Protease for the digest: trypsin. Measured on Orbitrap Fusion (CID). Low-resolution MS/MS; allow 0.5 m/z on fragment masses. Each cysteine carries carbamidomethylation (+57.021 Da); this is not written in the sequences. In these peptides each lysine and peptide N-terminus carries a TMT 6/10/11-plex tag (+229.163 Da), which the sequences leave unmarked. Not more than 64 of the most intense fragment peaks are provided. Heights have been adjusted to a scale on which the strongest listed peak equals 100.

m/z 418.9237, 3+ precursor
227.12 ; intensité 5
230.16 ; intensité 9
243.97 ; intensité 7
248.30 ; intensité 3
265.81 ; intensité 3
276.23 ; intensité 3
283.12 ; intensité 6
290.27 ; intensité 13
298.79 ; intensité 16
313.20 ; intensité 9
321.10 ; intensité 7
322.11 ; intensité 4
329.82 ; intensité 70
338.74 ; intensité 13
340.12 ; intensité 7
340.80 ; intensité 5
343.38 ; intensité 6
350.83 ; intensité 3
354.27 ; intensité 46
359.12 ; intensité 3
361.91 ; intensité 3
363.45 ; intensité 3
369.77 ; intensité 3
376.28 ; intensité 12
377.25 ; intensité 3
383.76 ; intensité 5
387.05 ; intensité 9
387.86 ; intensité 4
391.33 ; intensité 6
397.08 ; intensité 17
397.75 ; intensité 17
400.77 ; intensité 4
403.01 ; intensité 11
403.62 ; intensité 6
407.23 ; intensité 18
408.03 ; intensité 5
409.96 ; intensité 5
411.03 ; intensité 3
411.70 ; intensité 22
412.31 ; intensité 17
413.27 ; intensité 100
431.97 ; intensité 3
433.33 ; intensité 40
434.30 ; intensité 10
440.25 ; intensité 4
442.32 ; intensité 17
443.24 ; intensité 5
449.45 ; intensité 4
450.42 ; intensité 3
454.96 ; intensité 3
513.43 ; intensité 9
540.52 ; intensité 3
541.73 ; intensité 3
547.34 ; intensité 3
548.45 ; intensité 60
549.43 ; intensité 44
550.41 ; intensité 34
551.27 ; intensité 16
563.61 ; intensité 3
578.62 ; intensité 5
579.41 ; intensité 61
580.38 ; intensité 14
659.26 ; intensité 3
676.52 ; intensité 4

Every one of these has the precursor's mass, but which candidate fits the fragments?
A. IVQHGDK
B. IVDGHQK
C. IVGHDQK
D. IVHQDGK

D (IVHQDGK). b and y ions with a match: 7 for A, 6 for B, 5 for C and 13 for D.

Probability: 98%
Labelled peaks: 376.28 (y1), 433.33 (y2), 548.45 (y3), 338.74 (y4++), 407.23 (y5++), 343.38 (b1), 442.32 (b2), 579.41 (b3), 290.27 (b3++), 354.27 (b4++), 411.70 (b5++), 413.27 (precursor-H2O+++), 377.25 (y1 M+1), 434.30 (y2 M+1), 443.24 (b2 M+1), 580.38 (b3 M+1)